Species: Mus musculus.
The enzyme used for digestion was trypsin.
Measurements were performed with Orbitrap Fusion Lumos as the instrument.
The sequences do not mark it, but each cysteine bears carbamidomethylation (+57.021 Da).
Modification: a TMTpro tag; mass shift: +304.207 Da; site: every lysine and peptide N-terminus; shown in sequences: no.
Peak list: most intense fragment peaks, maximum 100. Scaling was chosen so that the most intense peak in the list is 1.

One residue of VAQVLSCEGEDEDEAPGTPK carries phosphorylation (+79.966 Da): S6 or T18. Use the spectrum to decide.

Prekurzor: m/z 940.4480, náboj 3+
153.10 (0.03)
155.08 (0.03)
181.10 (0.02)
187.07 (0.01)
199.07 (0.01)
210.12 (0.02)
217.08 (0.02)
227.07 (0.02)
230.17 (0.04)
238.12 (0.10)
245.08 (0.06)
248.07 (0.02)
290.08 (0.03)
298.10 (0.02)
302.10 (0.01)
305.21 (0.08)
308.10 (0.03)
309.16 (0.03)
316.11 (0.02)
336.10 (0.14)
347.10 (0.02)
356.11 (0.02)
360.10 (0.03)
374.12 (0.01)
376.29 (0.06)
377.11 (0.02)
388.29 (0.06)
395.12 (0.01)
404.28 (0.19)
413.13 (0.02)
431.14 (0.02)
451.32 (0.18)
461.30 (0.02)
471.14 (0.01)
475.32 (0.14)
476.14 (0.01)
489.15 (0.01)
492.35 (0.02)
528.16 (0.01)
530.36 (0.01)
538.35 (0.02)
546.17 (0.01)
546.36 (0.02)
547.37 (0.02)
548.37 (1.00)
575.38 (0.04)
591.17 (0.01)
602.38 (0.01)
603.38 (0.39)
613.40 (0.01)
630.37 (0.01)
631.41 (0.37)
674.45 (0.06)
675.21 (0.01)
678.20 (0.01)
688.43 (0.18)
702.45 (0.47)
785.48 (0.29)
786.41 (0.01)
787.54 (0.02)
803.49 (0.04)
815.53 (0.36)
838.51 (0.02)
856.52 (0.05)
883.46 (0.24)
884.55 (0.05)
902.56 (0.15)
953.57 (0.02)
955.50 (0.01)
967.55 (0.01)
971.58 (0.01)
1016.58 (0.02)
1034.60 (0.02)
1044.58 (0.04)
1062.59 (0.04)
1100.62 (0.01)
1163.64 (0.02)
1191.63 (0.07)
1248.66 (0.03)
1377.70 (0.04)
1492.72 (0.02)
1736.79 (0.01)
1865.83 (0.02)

Putting the modification on T18 matches y5 at 883.46, b6 at 902.56 and b8 at 1191.63; putting it on S6 does not. Site: T18. Peptide: VAQVLSCEGEDEDEAPGT(ph)PK.

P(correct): 99%
Peak assignments:
- 155.08: int PG
- 187.07: int EG
- 217.08: int ED-CO
- 227.07: int ED-H2O
- 245.08: int ED
- 248.07: int SC
- 290.08: int CE
- 298.10: int EGE-H2O
- 302.10: int GED
- 305.21: tag ion
- 316.11: int EGE
- 336.10: int PGT(ph)
- 347.10: int CEG
- 356.11: int EDE-H2O
- 360.10: int DED
- 374.12: int EDE
- 376.29: a1
- 377.11: int SCE
- 404.28: b1
- 431.14: int EGED
- 451.32: y1
- 475.32: b2
- 476.14: int CEGE
- 489.15: int EDED
- 530.36: y2-H2O
- 548.37: y2
- 575.38: a3
- 603.38: b3
- 631.41: y3-H3PO4
- 674.45: a4
- 688.43: y4-H3PO4
- 702.45: b4
- 785.48: y5-H3PO4
- 786.41: y4
- 787.54: a5
- 815.53: b5
- 856.52: y6-H3PO4
- 883.46: y5
- 884.55: b6-H2O
- 902.56: b6
- 1034.60: a7
- 1044.58: b7-H2O
- 1062.59: b7
- 1163.64: a8
- 1191.63: b8
- 1248.66: b9
- 1377.70: b10
- 1492.72: b11
- 1736.79: b13
- 1865.83: b14